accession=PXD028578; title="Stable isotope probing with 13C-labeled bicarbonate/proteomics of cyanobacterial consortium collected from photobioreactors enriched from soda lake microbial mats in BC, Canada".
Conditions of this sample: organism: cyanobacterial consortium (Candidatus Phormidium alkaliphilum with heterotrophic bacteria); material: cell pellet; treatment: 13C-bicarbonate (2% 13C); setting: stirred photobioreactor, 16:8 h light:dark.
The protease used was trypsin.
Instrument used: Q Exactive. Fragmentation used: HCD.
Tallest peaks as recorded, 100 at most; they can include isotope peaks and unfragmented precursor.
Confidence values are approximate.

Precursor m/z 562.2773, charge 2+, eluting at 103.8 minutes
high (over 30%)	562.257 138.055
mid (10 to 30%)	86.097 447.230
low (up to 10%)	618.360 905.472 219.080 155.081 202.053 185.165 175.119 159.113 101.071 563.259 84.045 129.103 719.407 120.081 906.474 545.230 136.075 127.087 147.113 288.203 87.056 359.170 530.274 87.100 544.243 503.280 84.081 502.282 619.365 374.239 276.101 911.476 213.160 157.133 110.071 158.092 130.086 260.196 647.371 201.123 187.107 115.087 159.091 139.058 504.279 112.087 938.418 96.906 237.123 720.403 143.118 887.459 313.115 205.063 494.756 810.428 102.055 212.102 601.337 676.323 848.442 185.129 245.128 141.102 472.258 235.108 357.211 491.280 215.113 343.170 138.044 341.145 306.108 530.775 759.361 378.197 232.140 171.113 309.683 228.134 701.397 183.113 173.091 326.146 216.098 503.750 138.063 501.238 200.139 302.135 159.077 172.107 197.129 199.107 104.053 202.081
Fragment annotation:
147.113,y1
260.196,y2
374.239,y3
618.360,y5
309.683,y5++
719.407,y6
848.442,y7
905.472,y8
219.080,b2
276.101,b3
129.103,y1-H2O
130.086,y1-NH3
357.211,y3-NH3
601.337,y5-NH3
701.397,y6-H2O
887.459,y8-H2O
155.081,b2-CH4SO
212.102,b3-CH4SO
341.145,b4-CH4SO
530.274,parent-CH4SO++
359.170,internal PFN
84.045,immonium E-H2O
84.081,immonium K-NH3
86.097,immonium L/I
87.056,immonium N
102.055,immonium E
104.053,immonium M
120.081,immonium F
87.100,immonium L/I isotope
530.775,parent-CH4SO++ isotope
619.365,y5 isotope
906.474,y8 isotope
Plausible peptides:
1. AM(ox)GETPFNLK [0.99]
Chemical formula: C49H78N12O16S
Theoretical neutral mass: 1122.5379 Da
Precursor error: +1.9 ppm
Observed mass: 1122.540 Da
Stretches of unproven order: A1-M2, P6-F7